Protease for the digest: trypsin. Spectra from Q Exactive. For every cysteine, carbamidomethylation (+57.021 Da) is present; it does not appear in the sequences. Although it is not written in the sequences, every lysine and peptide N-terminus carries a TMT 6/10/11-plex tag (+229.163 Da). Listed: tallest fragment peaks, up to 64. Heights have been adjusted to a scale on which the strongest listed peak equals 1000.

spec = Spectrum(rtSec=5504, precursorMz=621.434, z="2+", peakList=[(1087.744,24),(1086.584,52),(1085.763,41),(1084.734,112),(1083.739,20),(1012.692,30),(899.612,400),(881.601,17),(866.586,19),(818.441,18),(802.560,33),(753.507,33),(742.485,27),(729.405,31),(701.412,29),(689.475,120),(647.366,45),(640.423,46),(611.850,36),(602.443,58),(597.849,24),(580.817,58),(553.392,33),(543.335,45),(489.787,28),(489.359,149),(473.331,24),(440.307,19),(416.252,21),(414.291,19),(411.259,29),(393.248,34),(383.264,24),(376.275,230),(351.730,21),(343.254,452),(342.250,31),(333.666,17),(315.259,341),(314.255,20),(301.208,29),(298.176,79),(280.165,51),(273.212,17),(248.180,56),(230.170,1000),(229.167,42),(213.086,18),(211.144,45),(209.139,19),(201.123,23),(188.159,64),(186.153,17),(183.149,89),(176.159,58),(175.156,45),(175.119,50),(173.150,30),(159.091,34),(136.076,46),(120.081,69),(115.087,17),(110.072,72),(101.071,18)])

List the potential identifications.
- LPLSILK [99%]

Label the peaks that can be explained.
376.275: y1; 489.359: y2; 602.443: y3; 689.475: y4; 802.560: y5; 899.612: y6; 343.254: b1; 440.307: b2; 553.392: b3; 640.423: b4; 753.507: b5; 866.586: b6; 881.601: y6-H2O; 315.259: a1; 183.149: internal PL-CO; 201.123: internal LS; 211.144: internal PL; 280.165: internal PLS-H2O; 298.176: internal PLS; 411.259: internal PLSI; 230.170: intact tag

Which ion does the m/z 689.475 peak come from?
m/z 689.475 = y4; the last 4 residues (SILK), charge 1+.